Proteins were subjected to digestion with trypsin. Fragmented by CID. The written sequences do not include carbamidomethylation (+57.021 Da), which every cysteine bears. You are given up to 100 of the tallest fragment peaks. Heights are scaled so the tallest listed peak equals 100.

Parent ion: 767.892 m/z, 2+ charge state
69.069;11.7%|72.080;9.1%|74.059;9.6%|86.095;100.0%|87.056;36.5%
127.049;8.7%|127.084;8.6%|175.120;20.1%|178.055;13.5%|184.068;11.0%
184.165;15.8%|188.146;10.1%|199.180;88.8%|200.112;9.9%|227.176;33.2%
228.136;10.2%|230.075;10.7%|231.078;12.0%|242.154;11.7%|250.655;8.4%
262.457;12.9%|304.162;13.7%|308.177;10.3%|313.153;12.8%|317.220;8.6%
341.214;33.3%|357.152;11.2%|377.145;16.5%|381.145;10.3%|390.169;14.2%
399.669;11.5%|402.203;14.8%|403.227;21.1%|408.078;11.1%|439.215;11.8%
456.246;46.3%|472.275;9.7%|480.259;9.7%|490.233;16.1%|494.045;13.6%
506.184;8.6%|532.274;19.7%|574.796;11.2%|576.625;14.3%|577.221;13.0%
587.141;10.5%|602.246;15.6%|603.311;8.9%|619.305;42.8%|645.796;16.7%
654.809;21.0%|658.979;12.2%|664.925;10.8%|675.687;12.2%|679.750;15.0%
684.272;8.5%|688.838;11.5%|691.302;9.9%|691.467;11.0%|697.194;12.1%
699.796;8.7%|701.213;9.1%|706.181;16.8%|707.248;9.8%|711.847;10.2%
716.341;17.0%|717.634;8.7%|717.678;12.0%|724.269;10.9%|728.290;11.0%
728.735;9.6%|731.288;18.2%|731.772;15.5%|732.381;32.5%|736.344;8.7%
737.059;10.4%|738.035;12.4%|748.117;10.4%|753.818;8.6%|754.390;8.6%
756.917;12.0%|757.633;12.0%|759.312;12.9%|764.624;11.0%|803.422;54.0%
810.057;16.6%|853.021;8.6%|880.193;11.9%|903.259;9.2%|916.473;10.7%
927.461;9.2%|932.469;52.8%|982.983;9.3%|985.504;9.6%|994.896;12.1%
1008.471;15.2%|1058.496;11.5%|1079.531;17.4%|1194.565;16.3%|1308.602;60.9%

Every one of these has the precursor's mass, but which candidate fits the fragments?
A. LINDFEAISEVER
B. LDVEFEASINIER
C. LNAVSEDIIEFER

The answer is A. Counting the matched b and y ions gives 17 for A, 2 for B and 3 for C.

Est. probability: 99%
Matched peaks: immonium L/I 86.095 | a2 199.180 | y11 1308.602 | y7 803.422 | y8 932.469 | b4 456.246 | y5 619.305 | immonium N 87.056 | b3 341.214 | b2 227.176 | y6 732.381 | y3 403.227 | y11++ 654.809 | y1 175.120 | y4 532.274 | y9 1079.531 | y11-H2O++ 645.796 | int. NDF 377.145 | y10 1194.565 | int. INDF 490.233 | y2 304.162 | b4-NH3 439.215 | b8 916.473 | int. ND 230.075 | int. IN 228.136 | b9-H2O 985.504 | immonium V 72.080 | b5 603.311 | int. NDFE 506.184